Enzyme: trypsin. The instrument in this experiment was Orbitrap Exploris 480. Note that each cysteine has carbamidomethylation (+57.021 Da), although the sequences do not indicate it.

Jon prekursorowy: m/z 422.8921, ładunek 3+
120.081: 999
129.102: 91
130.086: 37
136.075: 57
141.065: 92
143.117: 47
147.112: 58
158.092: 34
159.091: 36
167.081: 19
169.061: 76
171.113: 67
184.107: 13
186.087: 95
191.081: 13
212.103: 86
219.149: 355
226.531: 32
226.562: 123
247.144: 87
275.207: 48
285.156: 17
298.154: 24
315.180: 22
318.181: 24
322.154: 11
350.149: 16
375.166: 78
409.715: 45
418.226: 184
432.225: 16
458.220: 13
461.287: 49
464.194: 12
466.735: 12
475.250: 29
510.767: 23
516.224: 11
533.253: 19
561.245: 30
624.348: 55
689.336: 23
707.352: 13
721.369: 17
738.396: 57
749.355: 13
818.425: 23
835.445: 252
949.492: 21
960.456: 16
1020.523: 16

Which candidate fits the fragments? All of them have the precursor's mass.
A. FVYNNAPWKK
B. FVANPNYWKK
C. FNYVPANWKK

Candidate B, FVANPNYWKK. Count the b and y ions that match: 6 for A, 14 for B and 3 for C.

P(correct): 99%
Labelled peaks:
120.08 immonium F
129.10 y1-H2O
130.09 y1-NH3
136.08 immonium Y
143.12 internal VA-CO
147.11 y1
158.09 internal AN-CO
159.09 immonium W
171.11 internal VA
184.11 internal NP-CO
186.09 internal AN
212.10 internal NP
219.15 a2
247.14 b2
275.21 y2
285.16 internal VAN
315.18 internal WK
318.18 b3
322.15 internal YW-CO
350.15 internal YW
375.17 internal PNY
409.72 y6-NH3++
418.23 y6++
432.23 b4
461.29 y3
464.19 internal NYW
466.74 y7-NH3++
475.25 y7++
510.77 y8++
561.25 internal PNYW
624.35 y4
689.34 internal PNYWK
721.37 y5-NH3
738.40 y5
818.43 y6-NH3
835.45 y6
949.49 y7
1020.52 y8